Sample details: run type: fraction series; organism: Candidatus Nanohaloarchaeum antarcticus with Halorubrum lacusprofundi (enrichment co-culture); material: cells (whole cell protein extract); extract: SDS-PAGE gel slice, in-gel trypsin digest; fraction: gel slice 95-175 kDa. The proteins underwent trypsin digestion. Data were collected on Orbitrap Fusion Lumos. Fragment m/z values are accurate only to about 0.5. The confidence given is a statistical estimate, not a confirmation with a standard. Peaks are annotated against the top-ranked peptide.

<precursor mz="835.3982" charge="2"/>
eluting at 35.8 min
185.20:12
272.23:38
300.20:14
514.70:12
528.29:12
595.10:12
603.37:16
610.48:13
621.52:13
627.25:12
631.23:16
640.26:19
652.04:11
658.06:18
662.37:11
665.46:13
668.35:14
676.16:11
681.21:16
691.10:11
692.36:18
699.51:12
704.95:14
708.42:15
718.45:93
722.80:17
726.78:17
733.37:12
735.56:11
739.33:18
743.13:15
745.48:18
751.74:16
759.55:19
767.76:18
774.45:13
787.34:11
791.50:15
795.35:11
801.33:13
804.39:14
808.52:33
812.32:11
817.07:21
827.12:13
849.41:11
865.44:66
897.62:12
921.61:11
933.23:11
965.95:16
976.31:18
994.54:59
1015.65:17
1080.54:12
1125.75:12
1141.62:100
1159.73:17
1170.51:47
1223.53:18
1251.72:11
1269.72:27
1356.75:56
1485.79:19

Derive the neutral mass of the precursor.
Applying (m/z − 1.00728) × 2 yields 1668.782 Da.

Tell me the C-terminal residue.
Arginine, symbol R.

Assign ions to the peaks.
b2: 185.20
y5-H2O: 603.37
y5: 621.52
y6: 718.45
y7: 865.44
y8: 994.54
y9: 1141.62
y10: 1269.72
y11: 1356.75
y12: 1485.79

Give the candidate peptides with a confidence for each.
LAESQFEFPMSEVR (near certain)

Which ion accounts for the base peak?
Ion y9 is the peak at m/z 1141.62: the last 9 residues (FEFPMSEVR), charge 1+.

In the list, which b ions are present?
b2.

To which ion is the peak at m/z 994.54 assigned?
m/z 994.54 represents y8, namely the last 8 residues (EFPMSEVR), charge 1+.